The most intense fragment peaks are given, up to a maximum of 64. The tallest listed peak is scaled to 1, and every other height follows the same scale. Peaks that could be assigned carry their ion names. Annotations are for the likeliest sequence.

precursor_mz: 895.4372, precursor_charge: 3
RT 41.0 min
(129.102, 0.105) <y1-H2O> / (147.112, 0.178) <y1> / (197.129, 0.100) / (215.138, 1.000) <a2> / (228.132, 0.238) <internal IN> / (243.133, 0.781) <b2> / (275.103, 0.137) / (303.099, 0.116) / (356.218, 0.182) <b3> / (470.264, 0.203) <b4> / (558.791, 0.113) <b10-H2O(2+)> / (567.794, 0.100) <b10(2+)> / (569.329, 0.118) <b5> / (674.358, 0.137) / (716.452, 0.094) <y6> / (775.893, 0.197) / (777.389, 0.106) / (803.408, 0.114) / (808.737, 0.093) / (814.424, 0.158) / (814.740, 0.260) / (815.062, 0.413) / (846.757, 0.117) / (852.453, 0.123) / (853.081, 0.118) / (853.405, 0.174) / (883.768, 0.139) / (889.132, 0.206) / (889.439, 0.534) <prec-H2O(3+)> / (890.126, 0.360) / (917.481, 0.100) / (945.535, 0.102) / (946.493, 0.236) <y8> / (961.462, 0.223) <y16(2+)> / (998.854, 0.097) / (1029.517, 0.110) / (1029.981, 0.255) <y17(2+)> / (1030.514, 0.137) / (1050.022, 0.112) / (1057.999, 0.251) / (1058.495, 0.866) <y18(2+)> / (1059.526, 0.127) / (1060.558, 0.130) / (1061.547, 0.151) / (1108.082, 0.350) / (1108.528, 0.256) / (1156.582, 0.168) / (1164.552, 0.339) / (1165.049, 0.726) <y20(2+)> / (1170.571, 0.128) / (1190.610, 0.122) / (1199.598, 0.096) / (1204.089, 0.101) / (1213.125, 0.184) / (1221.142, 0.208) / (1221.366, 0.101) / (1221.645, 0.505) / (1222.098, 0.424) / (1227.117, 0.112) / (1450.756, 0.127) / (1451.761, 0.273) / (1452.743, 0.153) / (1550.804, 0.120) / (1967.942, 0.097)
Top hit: EIINVGHSFHVNFEDN(deam)DNRSVLK, 0.70; alternatively EIINVGHSFHVNFEDNDN(deam)RSVLK, 0.20
The fragments leave the site open.
Protein: Carbonic anhydrase 1 (CA1, P00915)
Residues: 59-81
Measured neutral mass: 2683.290 Da

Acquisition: Species sampled: Homo sapiens. Proteins were digested with trypsin. Fragmentation technique: HCD.